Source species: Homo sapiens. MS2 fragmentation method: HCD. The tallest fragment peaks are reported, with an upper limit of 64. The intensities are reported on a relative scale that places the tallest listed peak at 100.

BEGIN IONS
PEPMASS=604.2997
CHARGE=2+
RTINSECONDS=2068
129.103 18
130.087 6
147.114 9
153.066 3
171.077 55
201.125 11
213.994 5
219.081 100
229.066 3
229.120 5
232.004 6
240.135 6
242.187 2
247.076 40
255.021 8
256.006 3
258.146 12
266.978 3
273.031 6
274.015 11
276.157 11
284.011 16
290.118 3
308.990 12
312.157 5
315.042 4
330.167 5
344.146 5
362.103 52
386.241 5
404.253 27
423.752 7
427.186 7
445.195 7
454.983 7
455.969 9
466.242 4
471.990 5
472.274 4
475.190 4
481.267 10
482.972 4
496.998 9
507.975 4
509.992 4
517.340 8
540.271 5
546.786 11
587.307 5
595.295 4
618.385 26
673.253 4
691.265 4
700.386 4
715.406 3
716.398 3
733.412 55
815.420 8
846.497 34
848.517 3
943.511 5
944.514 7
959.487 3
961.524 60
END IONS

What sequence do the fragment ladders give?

The precursor has m/z 604.2997 and charge 2+, which gives a neutral mass of 1206.585 Da.

Starting from water plus a proton (19.018), the y series reads from the C-terminus:
y1 147.114: +128.096 = K
y2 276.157: +129.043 = E
y3 404.253: +128.096 = K
y4 517.340: +113.087 = L/I
y5 618.385: +101.045 = T
y6 733.412: +115.027 = D
y7 846.497: +113.085 = L/I
y8 961.524: +115.027 = D
From the final y ion to the full peptide (MH+): 246.07 = possibly D + M

b ladder, starting at 1.007 for a proton, read from the N-terminus:
b2 247.076: +246.069 = possibly D + M
b3 362.103: +115.027 = D
b4 475.190: +113.087 = L/I
b6 691.265: +216.075 = possibly D + T, or E + S

What the steps support is {246.069}DLDTLKEK; they leave the rest open. L stands for leucine or isoleucine, which have the same mass.

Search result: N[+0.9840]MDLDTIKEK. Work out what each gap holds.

N[+0.9840]M accounts for the 246.069 gap (calc. 246.067).
The peptide's calculated mass is 1206.580 Da.

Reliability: 0.99
Fragment annotation: 147.114 [y1] | 276.157 [y2] | 404.253 [y3] | 517.340 [y4] | 618.385 [y5] | 733.412 [y6] | 846.497 [y7] | 423.752 [y7^2+] | 961.524 [y8] | 481.267 [y8^2+] | 546.786 [y9^2+] | 247.076 [b2] | 362.103 [b3] | 475.190 [b4] | 691.265 [b6] | 129.103 [y1-H2O] | 130.087 [y1-NH3] | 258.146 [y2-H2O] | 386.241 [y3-H2O] | 715.406 [y6-H2O] | 943.511 [y8-H2O] | 229.066 [b2-H2O] | 673.253 [b6-H2O] | 219.081 [a2] | 595.295 [precursor-H2O^2+] | 201.125 [int DL-CO] | 229.120 [int DL] | 242.187 [int IK] | 312.157 [int LDT-H2O] | 330.167 [int LDT] | 344.146 [int DLD] | 445.195 [int DLDT]